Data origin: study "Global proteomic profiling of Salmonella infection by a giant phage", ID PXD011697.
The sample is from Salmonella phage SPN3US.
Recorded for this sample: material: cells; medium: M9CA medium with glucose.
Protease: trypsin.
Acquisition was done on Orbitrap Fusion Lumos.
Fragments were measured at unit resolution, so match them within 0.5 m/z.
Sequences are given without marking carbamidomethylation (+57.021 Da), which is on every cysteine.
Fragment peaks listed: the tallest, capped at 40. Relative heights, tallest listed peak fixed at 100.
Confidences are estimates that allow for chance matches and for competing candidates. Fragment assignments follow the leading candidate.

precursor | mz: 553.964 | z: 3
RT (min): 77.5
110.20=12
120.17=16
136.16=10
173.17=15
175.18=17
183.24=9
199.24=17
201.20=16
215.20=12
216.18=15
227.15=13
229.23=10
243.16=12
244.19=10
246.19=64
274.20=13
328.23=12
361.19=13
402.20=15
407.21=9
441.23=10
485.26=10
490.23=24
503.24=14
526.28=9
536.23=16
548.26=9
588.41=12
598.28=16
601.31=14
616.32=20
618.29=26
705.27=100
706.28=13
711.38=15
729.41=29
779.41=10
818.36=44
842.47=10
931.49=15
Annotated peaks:
  175.18 y1
  246.19 y2
  361.19 y3
  490.23 y4
  618.29 y5
  705.27 y6
  818.36 y7
  931.49 y8
  274.20 b2
  402.20 b3
  503.24 b4
  616.32 b5
  729.41 b6
  842.47 b7
  601.31 y5-NH3
  485.26 b4-H2O
  598.28 b5-H2O
  711.38 b6-H2O
  548.26 parent-H2O^3+
  706.28 y6 M+1
Suggested sequence: CLQTLLLLSQEDAR
How sure: near certain, 99%
PTMs: only the fixed ones
Chemical formula: C70H122N20O24S
Monoisotopic mass: 1658.8662 Da
Matched intensity: 66%
Bonds covered: 12 of 13
Stretches of unproven order: C1-L2